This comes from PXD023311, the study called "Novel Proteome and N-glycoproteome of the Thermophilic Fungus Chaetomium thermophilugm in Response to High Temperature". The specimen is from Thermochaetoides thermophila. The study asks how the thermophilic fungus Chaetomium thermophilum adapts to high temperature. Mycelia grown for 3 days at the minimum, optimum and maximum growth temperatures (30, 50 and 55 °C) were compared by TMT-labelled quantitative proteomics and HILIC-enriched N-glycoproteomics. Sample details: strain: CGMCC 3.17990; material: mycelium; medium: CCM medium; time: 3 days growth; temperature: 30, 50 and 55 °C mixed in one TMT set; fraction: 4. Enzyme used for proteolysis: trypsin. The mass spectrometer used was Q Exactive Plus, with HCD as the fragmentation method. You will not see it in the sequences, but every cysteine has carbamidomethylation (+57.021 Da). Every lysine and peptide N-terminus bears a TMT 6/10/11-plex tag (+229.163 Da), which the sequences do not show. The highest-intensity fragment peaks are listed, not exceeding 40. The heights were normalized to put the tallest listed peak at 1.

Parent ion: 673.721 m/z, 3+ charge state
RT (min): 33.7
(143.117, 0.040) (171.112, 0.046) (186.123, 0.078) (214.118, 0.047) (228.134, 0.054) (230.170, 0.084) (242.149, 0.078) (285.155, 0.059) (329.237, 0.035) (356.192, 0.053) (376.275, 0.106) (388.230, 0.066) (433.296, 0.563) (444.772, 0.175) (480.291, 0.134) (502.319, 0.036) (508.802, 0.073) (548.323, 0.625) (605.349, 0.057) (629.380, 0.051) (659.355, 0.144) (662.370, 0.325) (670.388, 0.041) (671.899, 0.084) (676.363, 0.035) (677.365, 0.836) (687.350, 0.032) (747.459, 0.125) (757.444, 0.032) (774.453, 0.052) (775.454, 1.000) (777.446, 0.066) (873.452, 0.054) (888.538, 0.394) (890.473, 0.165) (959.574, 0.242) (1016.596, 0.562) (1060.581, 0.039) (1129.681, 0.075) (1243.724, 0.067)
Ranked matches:
- VFEGIIAGLNVEN(+0.98)GK (99%)
Chemical formula: C86[13C]8H153N19[15N]2O27
Theoretical neutral mass: 2018.1454 Da
Intensity explained: 88%
Bond coverage: 13 of 14
Order not fixed by the main ion series: F2-E3
Labelled peaks:
- internal GI-CO, 143.117
- internal GI, 171.112
- internal NV-CO, 186.123
- internal NV, 214.118
- internal LN, 228.134
- whole tag, 230.170
- internal IAG, 242.149
- internal GLN, 285.155
- b1, 329.237
- internal AGLN, 356.192
- y1, 376.275
- y2, 433.296
- y3, 548.323
- b3, 605.349
- y4-H2O, 659.355
- b4, 662.370
- y11-H2O++, 670.388
- y4, 677.365
- a5, 747.459
- b5-H2O, 757.444
- b5, 775.454
- y6-NH3, 873.452
- b6, 888.538
- y6, 890.473
- b7, 959.574
- b8, 1016.596
- y8, 1060.581
- b9, 1129.681
- b10, 1243.724